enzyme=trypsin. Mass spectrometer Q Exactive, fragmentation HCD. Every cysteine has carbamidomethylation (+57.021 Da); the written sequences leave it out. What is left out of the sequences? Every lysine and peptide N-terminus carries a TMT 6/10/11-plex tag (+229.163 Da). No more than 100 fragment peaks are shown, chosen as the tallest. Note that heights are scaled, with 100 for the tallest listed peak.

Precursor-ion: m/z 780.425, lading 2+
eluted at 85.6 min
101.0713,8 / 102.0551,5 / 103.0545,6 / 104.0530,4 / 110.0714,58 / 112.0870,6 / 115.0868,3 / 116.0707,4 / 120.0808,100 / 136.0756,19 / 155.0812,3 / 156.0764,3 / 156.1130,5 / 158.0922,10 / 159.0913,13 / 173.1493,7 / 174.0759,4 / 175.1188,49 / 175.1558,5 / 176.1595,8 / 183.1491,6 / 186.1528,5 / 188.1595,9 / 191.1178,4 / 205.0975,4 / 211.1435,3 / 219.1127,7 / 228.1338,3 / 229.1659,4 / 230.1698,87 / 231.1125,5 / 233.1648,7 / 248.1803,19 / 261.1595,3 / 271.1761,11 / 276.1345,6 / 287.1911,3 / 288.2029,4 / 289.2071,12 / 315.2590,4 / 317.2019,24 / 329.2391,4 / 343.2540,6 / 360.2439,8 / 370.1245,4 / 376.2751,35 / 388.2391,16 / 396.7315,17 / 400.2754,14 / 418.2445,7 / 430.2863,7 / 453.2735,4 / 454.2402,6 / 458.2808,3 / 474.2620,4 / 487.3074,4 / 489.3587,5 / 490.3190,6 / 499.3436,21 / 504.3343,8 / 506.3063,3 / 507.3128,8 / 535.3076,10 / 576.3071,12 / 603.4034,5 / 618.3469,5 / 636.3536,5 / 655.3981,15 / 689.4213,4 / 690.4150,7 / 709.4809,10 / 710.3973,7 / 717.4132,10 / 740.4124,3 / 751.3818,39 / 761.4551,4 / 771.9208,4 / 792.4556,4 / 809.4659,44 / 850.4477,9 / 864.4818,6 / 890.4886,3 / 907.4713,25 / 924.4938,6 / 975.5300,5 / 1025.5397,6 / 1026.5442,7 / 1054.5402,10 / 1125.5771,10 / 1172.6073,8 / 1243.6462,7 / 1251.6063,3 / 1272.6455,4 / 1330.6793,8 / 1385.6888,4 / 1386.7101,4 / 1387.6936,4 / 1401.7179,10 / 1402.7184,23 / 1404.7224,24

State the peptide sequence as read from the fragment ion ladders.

Converting the precursor at m/z 780.425 (2+) to neutral mass gives 1558.835 Da.

Here is the y series, read from the C-terminus and starting from water plus a proton (19.018):
y1 175.1188: +156.1010 = R
y2 288.2029: +113.0841 = L/I
y4 506.3063: +218.1034 = a gap (could be A + F, in either order)
y6 710.3973: +204.0910 = a gap (could be F + G, in either order)
y7 809.4659: +99.0686 = V
y8 924.4938: +115.0279 = D
y9 1025.5397: +101.0459 = T
y10 1172.6073: +147.0676 = F
y11 1243.6462: +71.0389 = A
From: last y ion; to: whole peptide (MH+); difference: 316.20 = S with the terminal +229.16

b ladder, read from the N-terminal end, beginning with a proton (1.007):
b1 317.2019: +316.1946 = S with the terminal +229.16
b2 388.2391: +71.0372 = A
b3 535.3076: +147.0685 = F
b4 636.3536: +101.0460 = T
b5 751.3818: +115.0282 = D
b6 850.4477: +99.0659 = V
b7 907.4713: +57.0236 = G
b8 1054.5402: +147.0689 = F
b9 1125.5771: +71.0369 = A
b10 1272.6455: +147.0684 = F
From the last b ion to the whole peptide (MH+, less water): 269.19 = a gap (could be L/I + R, in either order)

The match is SAFTDVGFAFLR (calculated mass 1558.835 Da). Telling L from I takes more than these masses.

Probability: 0.99
What each peak is: 112.0870 is imm(R-NH3); 120.0808 is imm(F); 158.0922 is y1-NH3; 175.1188 is y1; 191.1178 is int AF-CO; 205.0975 is int GF; 219.1127 is int AF; 230.1698 is intact tag; 233.1648 is int FL-CO; 261.1595 is int FL; 271.1761 is y2-NH3; 276.1345 is int GFA; 288.2029 is y2; 289.2071 is a1; 317.2019 is b1; 360.2439 is a2; 388.2391 is b2; 418.2445 is y3-NH3; 454.2402 is y8-NH3^2; 506.3063 is y4; 507.3128 is a3; 535.3076 is b3; 618.3469 is b4-H2O; 636.3536 is b4; 710.3973 is y6; 751.3818 is b5; 809.4659 is y7; 850.4477 is b6; 907.4713 is b7; 924.4938 is y8; 1025.5397 is y9; 1026.5442 is a8; 1054.5402 is b8; 1125.5771 is b9; 1172.6073 is y10; 1243.6462 is y11; 1272.6455 is b10